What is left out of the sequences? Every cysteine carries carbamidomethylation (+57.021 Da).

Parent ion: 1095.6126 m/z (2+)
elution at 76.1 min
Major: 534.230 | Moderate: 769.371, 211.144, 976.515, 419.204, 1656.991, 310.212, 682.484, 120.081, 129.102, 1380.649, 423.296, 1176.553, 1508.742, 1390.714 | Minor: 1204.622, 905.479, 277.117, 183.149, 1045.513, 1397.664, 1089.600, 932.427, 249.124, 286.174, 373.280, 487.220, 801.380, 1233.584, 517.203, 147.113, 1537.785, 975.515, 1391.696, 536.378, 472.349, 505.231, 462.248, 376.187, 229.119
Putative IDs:
1. RFDDPGLMLMGFKPLVLLK (99%)
Elemental formula: C103H168N24O24S2; Mass error: +0.1 ppm; Explained intensity: 66%; Cleavages seen: 11 of 18; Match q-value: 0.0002; Protein's organism: Homo sapiens
Peak identities: {"147.113": "y1 +K", "373.280": "y3 +LL", "472.349": "y4 +V", "682.484": "y6 +PL", "1656.991": "y15", "419.204": "b3 +RFD", "534.230": "b4 +D", "932.427": "b8", "1045.513": "b9 +L", "1176.553": "b10 +M", "1233.584": "b11 +G", "1380.649": "b12 +F", "1508.742": "b13 +K", "129.102": "y1-H2O", "517.203": "b4-NH3", "183.149": "int PL-CO", "211.144": "int PL", "310.212": "int PLV", "423.296": "int PLVL", "536.378": "int PLVLL", "120.081": "imm. F"}

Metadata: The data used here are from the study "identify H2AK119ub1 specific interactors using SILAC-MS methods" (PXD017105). The sample under study is from Homo sapiens. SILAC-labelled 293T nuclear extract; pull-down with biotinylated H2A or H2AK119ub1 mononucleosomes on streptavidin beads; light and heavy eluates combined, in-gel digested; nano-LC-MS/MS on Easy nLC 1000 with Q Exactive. Experimental condition: strain: HEK293T; material: nuclear extract pull-down; extract: mononucleosome pull-down, in-gel digest; bait: H2AK119ub1 mononucleosome and unmodified H2A mononucleosome mixed. Proteolytic enzyme: trypsin. Precursors were fragmented using HCD; instrument: Q Exactive.